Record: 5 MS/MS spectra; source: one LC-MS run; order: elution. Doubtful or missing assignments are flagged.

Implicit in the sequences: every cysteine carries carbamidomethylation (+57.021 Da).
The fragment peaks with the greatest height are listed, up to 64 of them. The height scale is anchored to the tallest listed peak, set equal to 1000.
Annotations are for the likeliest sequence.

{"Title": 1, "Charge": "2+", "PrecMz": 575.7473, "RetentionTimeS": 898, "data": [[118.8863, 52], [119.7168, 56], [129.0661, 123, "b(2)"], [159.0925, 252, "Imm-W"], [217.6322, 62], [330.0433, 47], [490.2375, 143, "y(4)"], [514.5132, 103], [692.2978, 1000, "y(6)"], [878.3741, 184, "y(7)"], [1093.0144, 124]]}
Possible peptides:
* AGGSWSDNSNR, 90%
Modified residues: none
Theoretical neutral mass: 1149.4799 Da
Precursor error: +0.1 ppm
Backbone bonds with an ion: 4 of 10
Protein's organism: Acanthamoeba castellanii
Observed mass: 1149.480 Da
Stretches of unproven order: A1-G2, G3-S4, S6-D7, N8-R11

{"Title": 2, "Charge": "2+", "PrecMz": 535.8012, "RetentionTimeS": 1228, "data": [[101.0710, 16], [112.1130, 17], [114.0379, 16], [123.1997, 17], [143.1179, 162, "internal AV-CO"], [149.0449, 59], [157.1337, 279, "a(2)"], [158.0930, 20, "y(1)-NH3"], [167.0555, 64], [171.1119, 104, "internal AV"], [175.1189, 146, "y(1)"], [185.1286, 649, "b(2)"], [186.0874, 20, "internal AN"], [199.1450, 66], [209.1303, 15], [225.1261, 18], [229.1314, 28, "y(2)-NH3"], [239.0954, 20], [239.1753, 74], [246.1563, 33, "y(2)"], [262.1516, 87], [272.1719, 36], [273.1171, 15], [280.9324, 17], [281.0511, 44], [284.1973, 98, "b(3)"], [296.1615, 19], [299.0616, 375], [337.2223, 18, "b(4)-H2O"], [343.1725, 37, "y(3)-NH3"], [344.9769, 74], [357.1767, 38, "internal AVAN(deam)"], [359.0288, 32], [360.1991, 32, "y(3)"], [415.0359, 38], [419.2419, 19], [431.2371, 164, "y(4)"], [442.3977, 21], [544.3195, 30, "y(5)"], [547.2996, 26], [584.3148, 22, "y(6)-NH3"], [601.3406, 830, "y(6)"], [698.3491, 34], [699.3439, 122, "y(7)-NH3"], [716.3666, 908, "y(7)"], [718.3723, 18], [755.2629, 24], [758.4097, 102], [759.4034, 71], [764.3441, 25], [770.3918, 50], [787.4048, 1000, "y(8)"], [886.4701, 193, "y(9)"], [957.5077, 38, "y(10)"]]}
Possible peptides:
* LAVAN(deam)GIANAR, 99%
Modified residues: deamidation on N5
Theoretical neutral mass: 1069.5880 Da
Precursor error: -0.1 ppm
Backbone bonds with an ion: 10 of 10
Protein's organism: Acanthamoeba castellanii
Observed mass: 1069.588 Da
Stretches of unproven order: none

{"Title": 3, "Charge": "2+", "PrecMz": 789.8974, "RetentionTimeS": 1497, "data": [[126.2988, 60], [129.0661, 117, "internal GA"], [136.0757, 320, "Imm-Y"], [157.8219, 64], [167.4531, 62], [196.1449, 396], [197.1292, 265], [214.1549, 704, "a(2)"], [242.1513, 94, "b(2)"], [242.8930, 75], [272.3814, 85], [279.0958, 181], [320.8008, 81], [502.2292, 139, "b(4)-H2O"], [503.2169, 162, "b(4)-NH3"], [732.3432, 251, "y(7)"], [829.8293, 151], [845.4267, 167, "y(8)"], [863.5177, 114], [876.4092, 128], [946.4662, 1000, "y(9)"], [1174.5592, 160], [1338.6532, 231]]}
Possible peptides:
* QIYDITLNNNGASR, 90%
Modified residues: none
Theoretical neutral mass: 1577.7798 Da
Precursor error: +0.3 ppm
Backbone bonds with an ion: 4 of 13
Protein's organism: Acanthamoeba castellanii
Observed mass: 1577.780 Da
Stretches of unproven order: Q1-I2, Y3-I5, N8-R14

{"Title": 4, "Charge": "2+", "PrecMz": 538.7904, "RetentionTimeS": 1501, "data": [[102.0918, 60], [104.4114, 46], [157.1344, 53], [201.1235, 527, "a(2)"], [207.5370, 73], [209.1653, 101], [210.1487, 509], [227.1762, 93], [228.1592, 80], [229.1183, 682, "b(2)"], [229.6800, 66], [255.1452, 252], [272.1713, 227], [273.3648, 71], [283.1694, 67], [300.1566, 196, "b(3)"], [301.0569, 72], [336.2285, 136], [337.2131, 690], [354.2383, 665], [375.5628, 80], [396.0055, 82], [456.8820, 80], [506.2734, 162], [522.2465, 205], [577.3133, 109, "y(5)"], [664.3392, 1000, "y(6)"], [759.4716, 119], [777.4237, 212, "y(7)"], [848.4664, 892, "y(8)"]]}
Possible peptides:
* DLALSPTGRF, 85%
Modified residues: none
Theoretical neutral mass: 1075.5662 Da
Precursor error: +0.0 ppm
Backbone bonds with an ion: 4 of 9
Protein's organism: Acanthamoeba castellanii
Observed mass: 1075.566 Da
Stretches of unproven order: D1-L2, P6-F10

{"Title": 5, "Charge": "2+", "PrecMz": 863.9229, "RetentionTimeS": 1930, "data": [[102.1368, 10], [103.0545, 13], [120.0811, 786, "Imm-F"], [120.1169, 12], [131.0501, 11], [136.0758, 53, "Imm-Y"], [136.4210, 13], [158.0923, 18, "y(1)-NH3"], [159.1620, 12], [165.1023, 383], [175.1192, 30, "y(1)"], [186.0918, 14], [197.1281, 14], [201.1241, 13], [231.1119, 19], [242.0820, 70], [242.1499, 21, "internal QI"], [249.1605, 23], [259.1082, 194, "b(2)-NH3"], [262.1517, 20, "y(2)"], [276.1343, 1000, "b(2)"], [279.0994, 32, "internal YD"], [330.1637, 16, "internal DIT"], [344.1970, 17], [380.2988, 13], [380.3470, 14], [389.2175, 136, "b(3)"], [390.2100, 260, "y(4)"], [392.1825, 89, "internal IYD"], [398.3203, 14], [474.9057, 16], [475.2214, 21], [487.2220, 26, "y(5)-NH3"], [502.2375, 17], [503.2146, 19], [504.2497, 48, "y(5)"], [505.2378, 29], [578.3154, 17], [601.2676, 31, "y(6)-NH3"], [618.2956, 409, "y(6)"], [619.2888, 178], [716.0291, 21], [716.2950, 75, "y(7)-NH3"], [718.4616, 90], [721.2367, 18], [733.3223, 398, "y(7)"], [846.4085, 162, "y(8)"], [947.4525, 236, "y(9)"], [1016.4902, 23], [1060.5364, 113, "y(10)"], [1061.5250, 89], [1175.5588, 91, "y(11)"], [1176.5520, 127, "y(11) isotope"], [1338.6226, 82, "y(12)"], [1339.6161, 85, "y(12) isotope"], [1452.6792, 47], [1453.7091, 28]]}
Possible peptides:
* FQIYDITLN(deam)NNGASR, 80%
* FQIYDITLNNN(deam)GASR, 15%
Protein's organism: Acanthamoeba castellanii
Observed mass: 1725.831 Da

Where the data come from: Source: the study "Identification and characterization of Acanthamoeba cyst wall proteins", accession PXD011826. The material is from Acanthamoeba castellanii str. Neff. Digestion: trypsin.